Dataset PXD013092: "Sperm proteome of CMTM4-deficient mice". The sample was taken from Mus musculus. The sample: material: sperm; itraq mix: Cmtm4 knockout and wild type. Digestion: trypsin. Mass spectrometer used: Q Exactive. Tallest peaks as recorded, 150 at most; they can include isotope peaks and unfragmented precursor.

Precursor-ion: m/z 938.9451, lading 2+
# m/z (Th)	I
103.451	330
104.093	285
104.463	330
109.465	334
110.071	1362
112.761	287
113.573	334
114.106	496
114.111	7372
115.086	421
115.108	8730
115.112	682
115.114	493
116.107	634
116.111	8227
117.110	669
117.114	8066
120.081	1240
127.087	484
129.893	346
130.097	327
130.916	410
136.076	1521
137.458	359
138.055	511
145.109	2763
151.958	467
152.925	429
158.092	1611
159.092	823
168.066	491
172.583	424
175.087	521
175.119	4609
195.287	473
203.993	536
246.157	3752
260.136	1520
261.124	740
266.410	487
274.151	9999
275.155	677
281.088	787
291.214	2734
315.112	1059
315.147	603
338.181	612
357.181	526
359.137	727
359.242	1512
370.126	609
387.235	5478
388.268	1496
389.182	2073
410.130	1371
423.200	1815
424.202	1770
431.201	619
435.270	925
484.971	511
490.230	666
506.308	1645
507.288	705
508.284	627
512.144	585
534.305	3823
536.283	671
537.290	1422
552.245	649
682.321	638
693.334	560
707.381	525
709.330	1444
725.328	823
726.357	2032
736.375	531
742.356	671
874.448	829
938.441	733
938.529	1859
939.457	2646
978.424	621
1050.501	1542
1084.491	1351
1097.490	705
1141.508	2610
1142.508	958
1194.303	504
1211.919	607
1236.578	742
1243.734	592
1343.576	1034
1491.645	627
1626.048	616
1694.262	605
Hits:
1) [iTRAQ4plex]-EIFW[Oxidation]GPC[Carbamidomethyl]TPYQYR [90%]
Mods: an iTRAQ 4-plex tag on the N-terminus, oxidation on W4 and carbamidomethylation on C7
Calculated monoisotopic mass: 1875.8736 Da
Precursor error: +1.1 ppm
Intensity explained: 67%
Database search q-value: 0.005
Source protein: Flavin-containing monooxygenase (Gm4846, B2RWH8)
Location: 461-473
Measured neutral mass: 1875.876 Da
Interpreted peaks: 114.106 [reporter ion]; 114.111 [reporter ion]; 115.108 [reporter ion]; 115.112 [reporter ion]; 115.114 [reporter ion]; 116.107 [reporter ion]; 116.111 [reporter ion]; 117.110 [reporter ion]; 117.114 [reporter ion]; 120.081 [immonium F]; 136.076 [immonium Y]; 145.109 [intact tag]; 158.092 [y(1)-NH3]; 159.092 [immonium W]; 175.119 [y(1)]; 246.157 [a(1)]; 261.124 [internal PY]; 274.151 [b(1)]; 275.155 [b(1) isotope]; 315.112 [internal GPC[Carbamidomethyl]]; 338.181 [y(2)]; 359.137 [internal PC[Carbamidomethyl]T]; 359.242 [a(2)]; 387.235 [b(2)]; 389.182 [internal PYQ]; 490.230 [internal TPYQ]; 506.308 [a(3)]; 534.305 [b(3)]; 552.245 [internal PYQY]; 709.330 [y(5)-NH3]; 726.357 [y(5)]; 736.375 [b(4)]; 1084.491 [y(8)]; 1141.508 [y(9)]; 1142.508 [y(9) isotope]; 1343.576 [y(10)]